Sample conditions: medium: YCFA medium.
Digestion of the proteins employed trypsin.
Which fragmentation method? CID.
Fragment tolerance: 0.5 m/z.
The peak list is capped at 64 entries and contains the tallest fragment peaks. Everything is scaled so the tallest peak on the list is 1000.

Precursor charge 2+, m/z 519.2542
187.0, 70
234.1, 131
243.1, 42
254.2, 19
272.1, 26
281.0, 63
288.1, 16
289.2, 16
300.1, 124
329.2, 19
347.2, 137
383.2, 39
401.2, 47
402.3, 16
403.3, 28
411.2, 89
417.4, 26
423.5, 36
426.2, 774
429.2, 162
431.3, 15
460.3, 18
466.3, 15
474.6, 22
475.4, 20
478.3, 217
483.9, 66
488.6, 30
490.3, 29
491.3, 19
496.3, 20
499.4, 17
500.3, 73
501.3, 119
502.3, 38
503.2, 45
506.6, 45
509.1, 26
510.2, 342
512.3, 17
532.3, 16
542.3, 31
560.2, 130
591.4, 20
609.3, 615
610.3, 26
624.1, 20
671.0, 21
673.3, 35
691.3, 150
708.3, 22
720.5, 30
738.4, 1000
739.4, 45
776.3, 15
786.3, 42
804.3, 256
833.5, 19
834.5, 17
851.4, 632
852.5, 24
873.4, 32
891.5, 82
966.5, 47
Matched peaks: 234.1: y_2 +SK, 347.2: y_3 +L, 478.3: y_4 +M, 609.3: y_5 +M, 738.4: y_6 +E, 851.4: y_7 +I, 426.2: y_7^2, 966.5: y_8 +D, 483.9: y_8^2, 187.0: b_2 +AD, 300.1: b_3 +I, 429.2: b_4 +E, 560.2: b_5 +M, 691.3: b_6 +M, 804.3: b_7 +L, 891.5: b_8 +S, 411.2: b_4-H2O, 542.3: b_5-H2O, 673.3: b_6-H2O, 786.3: b_7-H2O, 873.4: b_8-H2O, 272.1: a_3, 401.2: a_4, 510.2: p-H2O^2, 610.3: y_5 isotope, 739.4: y_6 isotope, 852.5: y_7 isotope
Rank 1: ADIEMMLSK (almost certain, 99%)
Calculated mass: 1036.4933 Da
Bonds covered: 8 of 8
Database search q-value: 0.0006
Protein's organism: Butyrivibrio fibrisolvens
Measured neutral mass: 1036.494 Da